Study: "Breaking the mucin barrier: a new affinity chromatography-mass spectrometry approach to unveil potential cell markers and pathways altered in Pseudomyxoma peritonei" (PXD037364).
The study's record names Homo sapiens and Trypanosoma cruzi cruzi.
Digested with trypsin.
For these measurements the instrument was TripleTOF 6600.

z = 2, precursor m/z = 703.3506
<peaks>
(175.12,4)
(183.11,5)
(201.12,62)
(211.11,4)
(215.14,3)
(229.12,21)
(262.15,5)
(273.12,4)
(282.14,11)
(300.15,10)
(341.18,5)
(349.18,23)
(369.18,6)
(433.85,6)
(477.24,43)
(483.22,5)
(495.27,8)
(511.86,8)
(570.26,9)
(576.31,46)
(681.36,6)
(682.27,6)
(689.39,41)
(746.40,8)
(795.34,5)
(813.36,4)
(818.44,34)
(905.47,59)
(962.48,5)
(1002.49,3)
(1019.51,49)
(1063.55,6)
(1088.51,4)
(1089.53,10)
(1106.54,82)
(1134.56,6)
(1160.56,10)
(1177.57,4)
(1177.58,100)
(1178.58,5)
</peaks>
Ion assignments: 175.12 is y(1) +R, 262.15 is y(2) +S, 349.18 is y(3) +S, 477.24 is y(4) +Q, 576.31 is y(5) +V, 689.39 is y(6) +L, 818.44 is y(7) +E, 905.47 is y(8) +S, 1019.51 is y(9) +N, 1106.54 is y(10) +S, 1177.58 is y(11) +A, 229.12 is b(2) +EV, 300.15 is b(3) +A, 1002.49 is y(9)-NH3, 1089.53 is y(10)-NH3, 1160.56 is y(11)-NH3, 211.11 is b(2)-H2O, 282.14 is b(3)-H2O, 369.18 is b(4)-H2O, 483.22 is b(5)-H2O, 570.26 is b(6)-H2O, 813.36 is b(8)-NH3, 201.12 is a(2), 273.12 is internal-ASN, 1178.58 is y(11) isotope
Proposed peptides:
  EVASNSELVQSSR (0.99)
Modified residues: none; Formula: C56H96N18O24; Bonds covered: 11 of 12; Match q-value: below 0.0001; From protein: Keratin, type I cytoskeletal 16 (KRT16, P08779); Species: Homo sapiens; Precursor neutral mass: 1404.687 Da